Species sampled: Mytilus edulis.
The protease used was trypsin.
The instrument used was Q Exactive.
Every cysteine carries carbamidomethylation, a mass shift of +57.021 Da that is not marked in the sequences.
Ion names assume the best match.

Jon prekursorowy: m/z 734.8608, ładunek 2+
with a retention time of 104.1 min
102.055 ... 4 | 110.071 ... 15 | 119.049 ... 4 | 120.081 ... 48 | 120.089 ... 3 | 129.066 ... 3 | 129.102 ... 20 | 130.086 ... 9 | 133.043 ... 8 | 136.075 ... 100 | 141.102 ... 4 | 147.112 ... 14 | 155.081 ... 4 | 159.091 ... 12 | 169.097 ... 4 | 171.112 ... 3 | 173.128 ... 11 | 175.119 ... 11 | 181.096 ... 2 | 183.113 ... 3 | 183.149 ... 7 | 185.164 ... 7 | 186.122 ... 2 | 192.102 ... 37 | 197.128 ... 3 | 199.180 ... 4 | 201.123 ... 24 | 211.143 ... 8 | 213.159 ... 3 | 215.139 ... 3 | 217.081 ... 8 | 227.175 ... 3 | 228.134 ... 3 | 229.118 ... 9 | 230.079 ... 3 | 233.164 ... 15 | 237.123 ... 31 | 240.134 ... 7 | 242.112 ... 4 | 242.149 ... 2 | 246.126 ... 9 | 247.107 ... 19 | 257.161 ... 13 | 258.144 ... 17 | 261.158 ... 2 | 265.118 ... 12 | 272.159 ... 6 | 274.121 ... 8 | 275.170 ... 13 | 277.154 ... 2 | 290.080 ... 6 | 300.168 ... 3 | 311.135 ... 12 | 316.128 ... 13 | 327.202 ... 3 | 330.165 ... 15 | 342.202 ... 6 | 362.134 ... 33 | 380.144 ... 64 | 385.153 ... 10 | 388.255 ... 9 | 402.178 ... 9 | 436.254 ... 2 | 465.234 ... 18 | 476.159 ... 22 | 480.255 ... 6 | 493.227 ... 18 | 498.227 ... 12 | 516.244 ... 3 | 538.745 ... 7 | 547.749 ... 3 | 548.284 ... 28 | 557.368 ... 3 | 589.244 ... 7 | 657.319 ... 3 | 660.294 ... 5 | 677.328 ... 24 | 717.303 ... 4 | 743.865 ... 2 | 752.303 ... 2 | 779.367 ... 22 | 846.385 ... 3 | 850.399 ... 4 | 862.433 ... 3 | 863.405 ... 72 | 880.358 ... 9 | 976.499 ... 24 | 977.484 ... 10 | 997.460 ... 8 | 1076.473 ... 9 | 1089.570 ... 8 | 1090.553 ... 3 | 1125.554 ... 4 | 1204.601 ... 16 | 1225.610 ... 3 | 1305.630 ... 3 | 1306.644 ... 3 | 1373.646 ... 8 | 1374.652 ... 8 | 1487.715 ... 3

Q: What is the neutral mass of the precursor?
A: 1467.707 Da, which is the difference m/z − 1.00728 multiplied by 2.

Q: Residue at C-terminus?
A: That is lysine (K).

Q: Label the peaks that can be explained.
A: Imm-E 102.055, y1-H2O 129.102, y1-NH3 130.086, Imm-C(cam) 133.043, Imm-Y 136.075, y1 147.112, Imm-W 159.091, internal LI-CO 199.180, internal DL-CO 201.123, internal TD 217.081, internal LI 227.175, internal DL 229.118, a2 237.123, internal IQ 242.149, internal CI-CO 246.126, b2-H2O 247.107, y2-H2O 257.161, y2-NH3 258.144, b2 265.118, internal CI 274.121, y2 275.170, internal EC 290.080, internal IW 300.168, internal WE 316.128, y5-H2O++ 330.165, internal DLI 342.202, b3-H2O 362.134, b3 380.144, y3 388.255, internal CIQ 402.178, a4 465.234, internal WEC 476.159, b4 493.227, y4 548.284, internal IWEC 589.244, y5-NH3 660.294, y5 677.328, y6-NH3 846.385, y6 863.405, y7 976.499, y8 1089.570, y9 1204.601

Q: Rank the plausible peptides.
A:
  YTDLIWECIQK	99%

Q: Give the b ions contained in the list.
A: b2, b3 and b4.